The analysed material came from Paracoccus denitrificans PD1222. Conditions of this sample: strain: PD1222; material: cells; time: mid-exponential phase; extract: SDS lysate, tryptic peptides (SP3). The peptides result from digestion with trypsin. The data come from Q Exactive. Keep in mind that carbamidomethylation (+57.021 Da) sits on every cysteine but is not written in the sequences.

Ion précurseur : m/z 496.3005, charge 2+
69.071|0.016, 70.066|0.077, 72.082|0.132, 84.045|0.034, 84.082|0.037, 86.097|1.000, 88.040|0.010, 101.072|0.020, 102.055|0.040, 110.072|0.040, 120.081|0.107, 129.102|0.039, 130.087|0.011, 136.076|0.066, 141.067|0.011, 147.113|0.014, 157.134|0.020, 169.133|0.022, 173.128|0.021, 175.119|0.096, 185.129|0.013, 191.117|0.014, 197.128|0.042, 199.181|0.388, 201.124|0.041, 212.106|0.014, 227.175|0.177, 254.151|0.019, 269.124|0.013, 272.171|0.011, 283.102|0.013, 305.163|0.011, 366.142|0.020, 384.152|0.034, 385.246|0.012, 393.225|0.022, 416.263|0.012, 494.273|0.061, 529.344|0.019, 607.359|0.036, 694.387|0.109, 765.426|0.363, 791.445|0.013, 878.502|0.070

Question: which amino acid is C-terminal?
Arginine [R].

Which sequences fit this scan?
1. ILASLTAFR - very strong, 99%

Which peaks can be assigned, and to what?
86.097 = imm L/I, 199.181 = a(2), 765.426 = y(7), 227.175 = b(2), 694.387 = y(6), 120.081 = imm F, 175.119 = y(1), 878.502 = y(8), 494.273 = y(4), 201.124 = int SL, 607.359 = y(5), 393.225 = y(3), 173.128 = int SL-CO, 157.134 = int LA-CO, 185.129 = int LA, 385.246 = b(4), 305.163 = y(2)-NH3

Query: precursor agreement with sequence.
m/z calculated: 496.3004. Resulting error: +0.2 ppm.

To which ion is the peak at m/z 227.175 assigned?
The peak at m/z 227.175 is b(2): the first 2 residues (IL), charge 1+.

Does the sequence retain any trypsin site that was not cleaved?
None.